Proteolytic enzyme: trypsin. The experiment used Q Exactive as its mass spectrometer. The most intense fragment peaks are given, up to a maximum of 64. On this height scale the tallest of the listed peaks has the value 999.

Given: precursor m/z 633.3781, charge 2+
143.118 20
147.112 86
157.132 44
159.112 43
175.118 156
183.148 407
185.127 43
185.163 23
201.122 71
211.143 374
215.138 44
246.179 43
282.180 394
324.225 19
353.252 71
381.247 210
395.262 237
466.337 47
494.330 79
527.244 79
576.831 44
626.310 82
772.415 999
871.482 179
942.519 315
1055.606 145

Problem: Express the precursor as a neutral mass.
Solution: Neutral mass: 1264.742 Da; formula: (m/z − 1.00728) × 2.

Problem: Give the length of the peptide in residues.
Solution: Peptide length = 12 residues.

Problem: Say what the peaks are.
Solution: 147.11 -> y1 | 246.18 -> y2 | 772.42 -> y7 | 871.48 -> y8 | 942.52 -> y9 | 1055.61 -> y10 | 576.83 -> y11++ | 211.14 -> b2 | 324.23 -> b3 | 395.26 -> b4 | 494.33 -> b5 | 183.15 -> a2 | 466.34 -> a5 | 157.13 -> internal IA-CO | 185.13 -> internal IA | 282.18 -> internal PIA | 381.25 -> internal PIAV | 527.24 -> internal PSNVE | 626.31 -> internal PSNVEV

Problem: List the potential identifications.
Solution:
1) LPIAVPSNVEVK (prob. 99%)